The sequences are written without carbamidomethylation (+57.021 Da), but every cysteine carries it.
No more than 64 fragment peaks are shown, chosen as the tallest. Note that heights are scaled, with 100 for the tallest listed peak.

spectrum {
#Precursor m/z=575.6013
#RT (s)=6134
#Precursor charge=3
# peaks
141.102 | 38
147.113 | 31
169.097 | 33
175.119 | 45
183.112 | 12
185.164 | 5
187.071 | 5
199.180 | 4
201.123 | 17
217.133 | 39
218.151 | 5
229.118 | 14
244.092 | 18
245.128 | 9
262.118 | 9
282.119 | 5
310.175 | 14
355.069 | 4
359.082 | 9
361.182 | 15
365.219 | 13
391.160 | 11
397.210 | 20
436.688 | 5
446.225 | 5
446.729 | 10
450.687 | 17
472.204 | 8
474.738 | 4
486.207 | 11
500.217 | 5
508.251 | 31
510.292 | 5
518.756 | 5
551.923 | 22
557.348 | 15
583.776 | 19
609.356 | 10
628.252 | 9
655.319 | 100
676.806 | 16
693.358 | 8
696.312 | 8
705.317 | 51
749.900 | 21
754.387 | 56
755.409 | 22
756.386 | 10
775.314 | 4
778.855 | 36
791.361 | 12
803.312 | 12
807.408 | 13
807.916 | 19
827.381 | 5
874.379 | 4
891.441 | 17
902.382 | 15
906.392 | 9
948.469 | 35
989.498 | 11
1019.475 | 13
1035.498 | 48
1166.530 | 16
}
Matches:
1. APFGGEMSGHVFFADR - secure, 99%
Modified residues: none
Molecular formula: C78H109N21O22S
Monoisotopic mass: 1723.7777 Da
Precursor mass error: +2.5 ppm
Cleavages seen: 13 of 15
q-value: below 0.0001
Assigned peaks:
141.102  a2+
169.097  b2+
175.119  y1+
187.071  internal-GE
217.133  internal-PF-CO
244.092  internal-GGE
245.128  internal-PF
262.118  internal-FGG
282.119  internal-SGH
361.182  y3+
391.160  internal-FGGE
446.225  y7++
474.738  y8++
486.207  b10++
508.251  y4+
551.923  y15+++
583.776  y10++
655.319  y5+
676.806  y12++
696.312  y13-H2O++
705.317  y13++
754.387  y6+
778.855  y14++
827.381  y15++
891.441  y7+
948.469  y8+
1035.498  y9+
1166.530  y10+

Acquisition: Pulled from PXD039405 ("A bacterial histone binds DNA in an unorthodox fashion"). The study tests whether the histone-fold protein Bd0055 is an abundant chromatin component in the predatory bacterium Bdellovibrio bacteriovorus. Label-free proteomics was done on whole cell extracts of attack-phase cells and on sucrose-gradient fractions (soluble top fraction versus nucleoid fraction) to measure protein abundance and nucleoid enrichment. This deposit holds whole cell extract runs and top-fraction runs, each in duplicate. The proteins had been digested by trypsin. Frag. method: HCD.